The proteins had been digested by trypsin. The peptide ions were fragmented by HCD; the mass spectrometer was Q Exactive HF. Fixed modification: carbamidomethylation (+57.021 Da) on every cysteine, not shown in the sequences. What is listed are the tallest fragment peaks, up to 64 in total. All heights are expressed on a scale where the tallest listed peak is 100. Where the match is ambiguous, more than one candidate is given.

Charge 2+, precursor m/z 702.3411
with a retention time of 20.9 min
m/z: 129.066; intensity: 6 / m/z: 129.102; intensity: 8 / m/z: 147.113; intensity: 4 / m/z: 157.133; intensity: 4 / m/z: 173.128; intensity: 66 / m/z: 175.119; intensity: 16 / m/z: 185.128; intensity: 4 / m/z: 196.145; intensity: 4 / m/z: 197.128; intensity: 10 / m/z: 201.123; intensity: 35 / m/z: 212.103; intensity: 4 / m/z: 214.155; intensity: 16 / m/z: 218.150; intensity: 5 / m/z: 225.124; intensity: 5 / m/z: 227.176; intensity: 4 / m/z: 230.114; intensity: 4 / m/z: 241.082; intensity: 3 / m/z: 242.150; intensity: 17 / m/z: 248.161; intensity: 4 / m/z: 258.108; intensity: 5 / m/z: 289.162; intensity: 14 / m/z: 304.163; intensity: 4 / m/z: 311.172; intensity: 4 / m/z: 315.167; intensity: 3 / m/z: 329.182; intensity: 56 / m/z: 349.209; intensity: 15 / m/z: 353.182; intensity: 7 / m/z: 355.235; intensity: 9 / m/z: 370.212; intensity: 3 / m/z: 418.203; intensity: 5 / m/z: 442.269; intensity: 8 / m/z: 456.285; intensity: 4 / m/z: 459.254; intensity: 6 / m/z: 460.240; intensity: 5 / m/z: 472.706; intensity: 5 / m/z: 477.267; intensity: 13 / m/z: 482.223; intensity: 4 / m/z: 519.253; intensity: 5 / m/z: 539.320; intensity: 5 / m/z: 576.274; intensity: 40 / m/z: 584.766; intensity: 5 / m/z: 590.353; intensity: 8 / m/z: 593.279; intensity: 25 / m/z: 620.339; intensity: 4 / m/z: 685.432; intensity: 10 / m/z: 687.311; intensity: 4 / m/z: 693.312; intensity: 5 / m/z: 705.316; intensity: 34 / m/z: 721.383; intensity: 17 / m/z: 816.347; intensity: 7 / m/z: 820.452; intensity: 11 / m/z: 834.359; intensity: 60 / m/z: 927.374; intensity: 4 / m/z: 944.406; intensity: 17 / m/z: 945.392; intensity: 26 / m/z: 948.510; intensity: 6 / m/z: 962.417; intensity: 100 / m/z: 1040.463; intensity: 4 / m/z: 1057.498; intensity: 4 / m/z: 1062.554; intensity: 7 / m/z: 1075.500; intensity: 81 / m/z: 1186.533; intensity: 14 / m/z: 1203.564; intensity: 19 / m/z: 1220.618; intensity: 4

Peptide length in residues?
Peptide length = 12 residues.

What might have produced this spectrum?
SLQIQEEGTENR - secure, 99%

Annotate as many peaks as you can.
173.128 a2, 175.119 y1, 201.123 b2, 214.155 LQ-CO internal, 230.114 QE-CO internal, 242.150 LQ internal, 258.108 QE internal, 289.162 y2, 311.172 b3-H2O, 329.182 b3, 355.235 LQI internal, 418.203 y3, 442.269 b4, 472.706 y8-H2O²⁺, 519.253 y4, 576.274 y5, 593.279 y10-H2O²⁺, 687.311 y6-H2O, 705.316 y6, 816.347 y7-H2O, 834.359 y7, 944.406 y8-H2O, 945.392 y8-NH3, 962.417 y8, 1057.498 y9-H2O, 1075.500 y9, 1186.533 y10-NH3, 1203.564 y10

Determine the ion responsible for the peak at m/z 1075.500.
The ion at m/z 1075.500 is y9, corresponding to the last 9 residues (IQEEGTENR), charge 1+.

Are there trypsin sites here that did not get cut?
It has none.